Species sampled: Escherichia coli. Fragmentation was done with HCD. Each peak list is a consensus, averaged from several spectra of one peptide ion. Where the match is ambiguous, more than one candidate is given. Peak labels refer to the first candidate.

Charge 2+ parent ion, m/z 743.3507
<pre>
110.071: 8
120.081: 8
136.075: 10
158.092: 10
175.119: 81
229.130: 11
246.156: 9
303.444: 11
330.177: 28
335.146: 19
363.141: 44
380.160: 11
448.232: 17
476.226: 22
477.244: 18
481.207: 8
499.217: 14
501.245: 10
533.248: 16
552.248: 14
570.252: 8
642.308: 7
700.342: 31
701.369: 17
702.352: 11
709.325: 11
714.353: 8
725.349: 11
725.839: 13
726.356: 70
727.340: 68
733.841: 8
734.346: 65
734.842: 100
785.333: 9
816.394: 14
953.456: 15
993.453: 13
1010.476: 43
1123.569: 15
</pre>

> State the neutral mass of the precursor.
Using (m/z − 1.00728) × 2, the mass is 1484.687 Da.

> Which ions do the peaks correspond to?
  175.119 y1 +R
  246.156 y2 +A
  701.369 y7
  816.394 y8 +D
  953.456 y9 +H
  1010.476 y10 +G
  1123.569 y11 +L
  363.141 b4
  476.226 b5 +L
  533.248 b6 +G
  785.333 b8 +HD
  158.092 y1-NH3
  229.130 y2-NH3
  993.453 y10-NH3
  335.146 a4
  448.232 a5
  734.346 parent-H2O++
  734.842 parent-NH3++
  110.071 imm H

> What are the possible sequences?
Q(pyro)GGHLGHDNNGGIAR (confidence 99%)

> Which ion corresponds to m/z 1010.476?
m/z 1010.476 represents y10, namely the last 10 residues (GHDNNGGIAR), charge 1+.